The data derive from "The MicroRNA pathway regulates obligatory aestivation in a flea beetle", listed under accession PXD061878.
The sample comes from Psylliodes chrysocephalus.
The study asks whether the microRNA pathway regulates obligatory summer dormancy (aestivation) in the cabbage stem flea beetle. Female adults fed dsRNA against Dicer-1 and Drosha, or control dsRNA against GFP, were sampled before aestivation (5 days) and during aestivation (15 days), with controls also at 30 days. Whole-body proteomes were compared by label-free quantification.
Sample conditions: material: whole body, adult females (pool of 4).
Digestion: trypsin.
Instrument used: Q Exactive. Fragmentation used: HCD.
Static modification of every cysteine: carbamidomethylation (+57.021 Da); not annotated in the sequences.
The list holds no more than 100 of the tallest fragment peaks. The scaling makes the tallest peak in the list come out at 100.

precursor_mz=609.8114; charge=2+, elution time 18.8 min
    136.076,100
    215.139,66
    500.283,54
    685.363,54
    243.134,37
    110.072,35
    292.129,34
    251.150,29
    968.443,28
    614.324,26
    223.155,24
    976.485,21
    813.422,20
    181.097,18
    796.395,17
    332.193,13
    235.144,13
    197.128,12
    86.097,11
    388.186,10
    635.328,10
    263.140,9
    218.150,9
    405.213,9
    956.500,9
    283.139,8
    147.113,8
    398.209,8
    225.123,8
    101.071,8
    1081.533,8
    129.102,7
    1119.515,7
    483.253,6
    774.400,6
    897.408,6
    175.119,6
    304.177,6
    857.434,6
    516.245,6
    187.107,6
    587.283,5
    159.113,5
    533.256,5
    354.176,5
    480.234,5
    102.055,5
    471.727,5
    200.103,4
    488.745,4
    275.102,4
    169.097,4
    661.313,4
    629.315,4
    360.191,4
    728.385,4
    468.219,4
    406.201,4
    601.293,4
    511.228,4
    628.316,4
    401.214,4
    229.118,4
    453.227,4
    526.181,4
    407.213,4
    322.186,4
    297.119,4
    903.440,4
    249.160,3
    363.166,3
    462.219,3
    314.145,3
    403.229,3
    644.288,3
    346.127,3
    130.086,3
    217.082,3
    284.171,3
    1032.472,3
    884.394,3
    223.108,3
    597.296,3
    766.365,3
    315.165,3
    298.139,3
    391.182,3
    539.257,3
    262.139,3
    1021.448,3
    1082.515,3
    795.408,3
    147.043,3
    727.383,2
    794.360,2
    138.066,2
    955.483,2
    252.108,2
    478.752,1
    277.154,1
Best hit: ELYQANPANAK
Conf.: firm, 99%
Other contenders: nothing close
Calculated monoisotopic mass: 1217.6041 Da | Error: +3.4 ppm | Cleavages seen: 9 of 10 | Observed mass: 1217.608 Da
Interpreted peaks: 86.097 is imm L/I, 101.071 is imm Q, 102.055 is a1+, 129.102 is y1-H2O+, 130.086 is y1-NH3+, 136.076 is imm Y, 147.113 is y1+, 169.097 is internal PA, 200.103 is internal QA, 215.139 is a2+, 218.150 is y2+, 225.123 is b2-H2O+, 243.134 is b2+, 249.160 is internal LY-CO, 277.154 is internal LY, 283.139 is internal ANP, 292.129 is internal YQ, 314.145 is internal QAN, 315.165 is y3-NH3+, 332.193 is y3+, 354.176 is internal ANPA, 363.166 is internal YQA, 388.186 is b3-H2O+, 403.229 is y4+, 405.213 is internal LYQ, 406.201 is b3+, 407.213 is y8++, 480.234 is y9-NH3++, 483.253 is y5-NH3+, 488.745 is y9++, 500.283 is y5+, 516.245 is b4-H2O+, 587.283 is b5-H2O+, 597.296 is y6-NH3+, 601.293 is precursor-NH3++, 614.324 is y6+, 685.363 is y7+, 796.395 is y8-NH3+, 813.422 is y8+, 976.485 is y9+
Probably mixed in: HLAMMPHPER, 2+, precursor 609.80. Ions: 175.119 is y1+, 251.150 is b2+, 322.186 is b3+, 401.214 is y3+, 453.227 is b4+, 635.328 is y5+, 766.365 is y6+, 897.408 is y7+, 968.443 is y8+, 1081.533 is y9+